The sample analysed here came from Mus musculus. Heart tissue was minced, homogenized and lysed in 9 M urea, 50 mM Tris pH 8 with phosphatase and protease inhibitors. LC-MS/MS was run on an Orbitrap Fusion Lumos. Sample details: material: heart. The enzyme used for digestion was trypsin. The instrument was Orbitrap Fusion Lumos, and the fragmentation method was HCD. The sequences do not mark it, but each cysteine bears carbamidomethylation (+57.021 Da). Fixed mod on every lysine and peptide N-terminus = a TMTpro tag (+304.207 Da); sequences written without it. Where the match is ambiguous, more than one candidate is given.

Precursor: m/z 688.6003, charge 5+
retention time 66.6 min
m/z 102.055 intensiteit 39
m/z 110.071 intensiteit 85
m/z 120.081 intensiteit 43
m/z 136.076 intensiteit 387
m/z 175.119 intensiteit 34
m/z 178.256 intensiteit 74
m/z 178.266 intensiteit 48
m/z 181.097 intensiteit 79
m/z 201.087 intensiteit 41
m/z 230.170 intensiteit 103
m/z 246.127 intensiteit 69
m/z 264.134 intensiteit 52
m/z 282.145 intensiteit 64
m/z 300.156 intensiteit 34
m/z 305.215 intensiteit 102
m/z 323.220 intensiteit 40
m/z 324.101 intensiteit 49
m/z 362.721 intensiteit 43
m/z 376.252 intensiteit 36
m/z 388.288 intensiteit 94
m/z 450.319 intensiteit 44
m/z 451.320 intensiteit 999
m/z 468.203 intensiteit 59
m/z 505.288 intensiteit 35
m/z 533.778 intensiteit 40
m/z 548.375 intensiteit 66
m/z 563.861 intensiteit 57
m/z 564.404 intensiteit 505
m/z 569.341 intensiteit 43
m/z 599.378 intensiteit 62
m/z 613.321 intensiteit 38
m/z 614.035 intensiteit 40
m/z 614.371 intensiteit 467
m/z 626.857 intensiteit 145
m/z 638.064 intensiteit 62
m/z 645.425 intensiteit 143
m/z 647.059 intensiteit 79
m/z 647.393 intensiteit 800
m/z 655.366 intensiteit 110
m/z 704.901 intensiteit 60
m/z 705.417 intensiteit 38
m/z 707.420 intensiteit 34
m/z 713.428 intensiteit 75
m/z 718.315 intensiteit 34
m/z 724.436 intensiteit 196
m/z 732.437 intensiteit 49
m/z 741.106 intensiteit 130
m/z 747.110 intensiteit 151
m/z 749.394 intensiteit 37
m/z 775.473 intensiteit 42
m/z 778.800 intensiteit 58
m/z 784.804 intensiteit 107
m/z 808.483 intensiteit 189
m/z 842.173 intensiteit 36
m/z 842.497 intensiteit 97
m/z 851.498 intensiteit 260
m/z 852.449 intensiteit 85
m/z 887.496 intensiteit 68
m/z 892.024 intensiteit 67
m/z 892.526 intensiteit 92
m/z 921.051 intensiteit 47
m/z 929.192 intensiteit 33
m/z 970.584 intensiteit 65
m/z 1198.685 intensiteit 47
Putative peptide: AEAEKDGVKVPTTLAEYCIK - very strong
Mods: only the fixed ones
Calculated monoisotopic mass: 3437.9586 Da
Mass error: +1.9 ppm
From protein: Ubiquitin-conjugating enzyme E2 R2 (Ube2r2, Q6ZWZ2)
Protein positions: 174-193
Precursor neutral mass: 3437.965 Da
Marked peaks:
y1	451.32
y2	564.40
y3	724.44
y3++	362.72
y4	887.50
b1	376.25
b5++	569.34
b6++	626.86
b7++	655.37
b8++	704.90
b9++	921.05
b9+++	614.37
b10++	970.58
b10+++	647.39
b12+++	713.43
b13+++	747.11
b14+++	784.80
b15+++	808.48
b16+++	851.50
EA internal	201.09
PTT-H2O internal	282.15
PTT internal	300.16
YC internal	324.10
PTTLAE internal	613.32
immonium E	102.06
immonium Y	136.08
intact tag	305.22